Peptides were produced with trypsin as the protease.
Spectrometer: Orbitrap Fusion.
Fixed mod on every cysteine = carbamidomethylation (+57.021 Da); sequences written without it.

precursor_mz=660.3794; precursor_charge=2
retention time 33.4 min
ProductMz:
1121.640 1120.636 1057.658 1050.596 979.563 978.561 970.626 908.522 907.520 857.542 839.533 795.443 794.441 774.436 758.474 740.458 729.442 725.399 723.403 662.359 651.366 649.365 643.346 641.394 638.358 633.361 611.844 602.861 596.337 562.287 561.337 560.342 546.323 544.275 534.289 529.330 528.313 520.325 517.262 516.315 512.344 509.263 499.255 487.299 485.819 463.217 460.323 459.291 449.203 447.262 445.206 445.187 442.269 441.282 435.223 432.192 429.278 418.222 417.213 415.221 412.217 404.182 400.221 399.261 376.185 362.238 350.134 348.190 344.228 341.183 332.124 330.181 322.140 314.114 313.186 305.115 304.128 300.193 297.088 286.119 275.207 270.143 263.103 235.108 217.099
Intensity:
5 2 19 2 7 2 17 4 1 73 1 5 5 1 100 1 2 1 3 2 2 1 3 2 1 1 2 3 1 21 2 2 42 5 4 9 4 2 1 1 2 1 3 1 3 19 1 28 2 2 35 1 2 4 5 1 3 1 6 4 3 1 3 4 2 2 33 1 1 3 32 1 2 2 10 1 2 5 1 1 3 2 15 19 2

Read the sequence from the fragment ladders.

For the precursor at m/z 660.3794 in charge state 2+, the neutral mass is 1318.744 Da.

y ions read from the C-terminal end; the starting point is water plus a proton (19.018):
y2 275.207: +256.189 = maybe K + K
y3 362.238: +87.031 = S
y4 459.291: +97.053 = P
y5 546.323: +87.032 = S
y7 758.474: +212.151 = a gap, perhaps L/I + V
y8 857.542: +99.068 = V
y9 970.626: +113.084 = L/I
y10 1057.658: +87.032 = S
From the last y ion to the whole peptide (MH+): 262.09 = a gap, perhaps D + F, or M + M

b ladder, read from the N-terminal end, beginning with a proton (1.007):
b2 263.103: +262.096 = a gap, perhaps D + F, or M + M
b3 350.134: +87.031 = S
b4 463.217: +113.083 = L/I
b5 562.287: +99.070 = V
b7 774.436: +212.149 = a gap, perhaps L/I + V

Combined: {262.096}SLV{212.149}SPS{256.189}. These steps give only the mass of each gap. L stands for leucine or isoleucine, which have the same mass.

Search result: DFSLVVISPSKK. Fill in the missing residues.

Gap 262.096 -> DF (262.095)
Gap 212.149 -> VI (212.152)
Gap 256.189 -> KK (256.190)
Whole peptide: calculated 1318.750 Da, measured 1318.744.

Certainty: 0.99
Peak annotations:
a2: 235.108
b2: 263.103
y2: 275.207
internal SLV: 300.193
internal PSK: 313.186
a3: 322.140
internal FSL-18: 330.181
b3-18: 332.124
y3-18: 344.228
internal FSL: 348.190
b3: 350.134
y3: 362.238
internal SLVV: 399.261
internal SPSK: 400.221
y8(2+): 429.278
a4: 435.223
y4-18: 441.282
y4-17: 442.269
b4-18: 445.206
internal FSLV: 447.262
y4: 459.291
b4: 463.217
y9(2+): 485.819
y10-18(2+): 520.325
y5-18: 528.313
y10(2+): 529.330
a5: 534.289
b5-18: 544.275
y5: 546.323
b5: 562.287
y11(2+): 602.861
y6-18: 641.394
b6-18: 643.346
y7-18: 740.458
y7: 758.474
b7: 774.436
y8-18: 839.533
y8: 857.542
y9: 970.626
y10: 1057.658